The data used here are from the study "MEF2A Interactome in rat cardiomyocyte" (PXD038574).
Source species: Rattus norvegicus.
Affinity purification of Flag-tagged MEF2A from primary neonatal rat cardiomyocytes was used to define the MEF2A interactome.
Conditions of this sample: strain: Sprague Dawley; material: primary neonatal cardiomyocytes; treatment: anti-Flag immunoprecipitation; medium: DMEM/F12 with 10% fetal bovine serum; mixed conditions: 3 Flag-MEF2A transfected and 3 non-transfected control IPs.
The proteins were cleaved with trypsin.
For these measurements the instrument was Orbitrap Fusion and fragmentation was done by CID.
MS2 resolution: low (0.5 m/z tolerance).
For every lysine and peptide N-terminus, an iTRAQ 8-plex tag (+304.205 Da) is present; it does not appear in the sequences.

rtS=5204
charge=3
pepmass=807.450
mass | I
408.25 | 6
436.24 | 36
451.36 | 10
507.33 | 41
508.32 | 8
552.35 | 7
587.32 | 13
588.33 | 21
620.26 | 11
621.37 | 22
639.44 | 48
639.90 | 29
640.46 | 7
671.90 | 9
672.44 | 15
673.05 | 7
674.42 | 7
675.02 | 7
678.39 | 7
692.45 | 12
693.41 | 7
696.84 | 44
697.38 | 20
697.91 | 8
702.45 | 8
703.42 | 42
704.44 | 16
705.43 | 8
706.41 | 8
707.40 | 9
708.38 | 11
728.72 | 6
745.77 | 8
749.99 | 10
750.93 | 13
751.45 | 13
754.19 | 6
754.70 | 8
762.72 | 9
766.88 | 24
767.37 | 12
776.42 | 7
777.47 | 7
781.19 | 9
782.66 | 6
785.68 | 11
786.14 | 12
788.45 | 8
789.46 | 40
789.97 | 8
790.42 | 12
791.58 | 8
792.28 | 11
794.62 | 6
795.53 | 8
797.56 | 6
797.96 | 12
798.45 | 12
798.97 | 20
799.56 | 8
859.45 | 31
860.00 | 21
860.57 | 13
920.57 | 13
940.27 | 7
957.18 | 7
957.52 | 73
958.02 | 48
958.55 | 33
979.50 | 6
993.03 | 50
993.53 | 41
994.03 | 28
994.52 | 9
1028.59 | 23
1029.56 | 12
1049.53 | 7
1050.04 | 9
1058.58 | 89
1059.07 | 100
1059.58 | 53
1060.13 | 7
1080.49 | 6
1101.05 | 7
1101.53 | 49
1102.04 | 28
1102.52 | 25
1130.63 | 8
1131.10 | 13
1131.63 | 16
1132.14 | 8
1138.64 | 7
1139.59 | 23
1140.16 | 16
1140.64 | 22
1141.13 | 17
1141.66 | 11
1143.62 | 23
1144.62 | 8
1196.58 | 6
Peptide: MAPVPLDDSNRPASLTK
Match confidence: confident
PTMs: only the fixed ones; Molecular formula: C91[13C]14H178N28[15N]2O32S; Measured neutral mass: 2419.328 Da; Stretches of unproven order: P3-V4, P5-L6, S9-R11, P12-L15
Assigned peaks:
y1: 451.36
y2: 552.35
y6: 920.57
y9++: 639.44
y10++: 696.84
y11++: 754.70
y13++: 859.45
y15++: 957.52
y16++: 993.03
b1: 436.24
b2: 507.33
b4: 703.42
b7: 1028.59
b8: 1143.62
b11++: 750.93
a1: 408.25
b2 isotope: 508.32
b4 isotope: 704.44
b7 isotope: 1029.56
b8 isotope: 1144.62